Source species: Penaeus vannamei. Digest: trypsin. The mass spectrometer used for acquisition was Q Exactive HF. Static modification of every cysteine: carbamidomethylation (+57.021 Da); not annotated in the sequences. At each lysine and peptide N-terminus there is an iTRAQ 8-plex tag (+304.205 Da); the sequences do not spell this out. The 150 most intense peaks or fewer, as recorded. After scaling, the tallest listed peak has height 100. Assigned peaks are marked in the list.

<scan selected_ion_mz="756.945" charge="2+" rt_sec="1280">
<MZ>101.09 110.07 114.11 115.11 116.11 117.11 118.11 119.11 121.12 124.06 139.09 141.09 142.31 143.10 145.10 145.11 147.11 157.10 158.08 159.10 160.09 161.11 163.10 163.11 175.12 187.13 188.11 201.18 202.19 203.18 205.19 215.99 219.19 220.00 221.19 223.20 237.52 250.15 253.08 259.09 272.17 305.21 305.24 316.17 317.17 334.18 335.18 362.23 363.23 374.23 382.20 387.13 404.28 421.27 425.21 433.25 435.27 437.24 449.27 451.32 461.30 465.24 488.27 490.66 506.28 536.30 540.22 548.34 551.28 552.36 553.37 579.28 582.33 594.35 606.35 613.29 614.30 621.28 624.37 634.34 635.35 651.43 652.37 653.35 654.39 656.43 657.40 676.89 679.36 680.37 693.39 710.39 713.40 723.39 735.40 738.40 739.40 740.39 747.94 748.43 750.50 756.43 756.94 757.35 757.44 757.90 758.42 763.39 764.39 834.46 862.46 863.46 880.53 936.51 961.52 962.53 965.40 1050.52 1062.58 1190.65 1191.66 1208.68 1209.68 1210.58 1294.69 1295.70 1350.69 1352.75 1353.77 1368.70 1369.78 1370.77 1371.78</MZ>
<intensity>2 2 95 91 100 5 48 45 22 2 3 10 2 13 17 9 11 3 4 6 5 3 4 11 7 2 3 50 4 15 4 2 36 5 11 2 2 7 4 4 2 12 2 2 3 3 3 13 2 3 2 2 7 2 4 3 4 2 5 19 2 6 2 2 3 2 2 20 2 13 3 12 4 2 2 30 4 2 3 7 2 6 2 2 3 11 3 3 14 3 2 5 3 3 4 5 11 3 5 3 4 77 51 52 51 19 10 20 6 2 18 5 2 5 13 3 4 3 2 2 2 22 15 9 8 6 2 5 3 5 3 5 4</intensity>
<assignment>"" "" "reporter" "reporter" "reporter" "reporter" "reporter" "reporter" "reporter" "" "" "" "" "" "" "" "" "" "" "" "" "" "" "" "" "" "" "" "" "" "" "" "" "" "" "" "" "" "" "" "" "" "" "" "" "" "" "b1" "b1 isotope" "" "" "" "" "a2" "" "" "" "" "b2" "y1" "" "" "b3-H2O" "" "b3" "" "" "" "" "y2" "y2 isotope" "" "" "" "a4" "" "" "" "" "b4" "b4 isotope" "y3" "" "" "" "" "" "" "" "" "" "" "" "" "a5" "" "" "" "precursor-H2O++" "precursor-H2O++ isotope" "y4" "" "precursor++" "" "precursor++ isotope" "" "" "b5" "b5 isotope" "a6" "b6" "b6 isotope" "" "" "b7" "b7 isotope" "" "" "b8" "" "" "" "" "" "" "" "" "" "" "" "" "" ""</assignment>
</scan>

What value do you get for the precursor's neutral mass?
1511.875 Da = 2 × (m/z − 1.00728).

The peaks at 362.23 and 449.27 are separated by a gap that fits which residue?
Spacing 87.04 -> serine (S), residue mass 87.03.

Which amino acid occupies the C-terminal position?
Residue: lysine (K).

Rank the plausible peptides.
1) GSGQEVVTK (confidence 99%)

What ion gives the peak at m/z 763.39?
You are looking at b5 at m/z 763.39, which corresponds to the first 5 residues (GSGQE), charge 1+.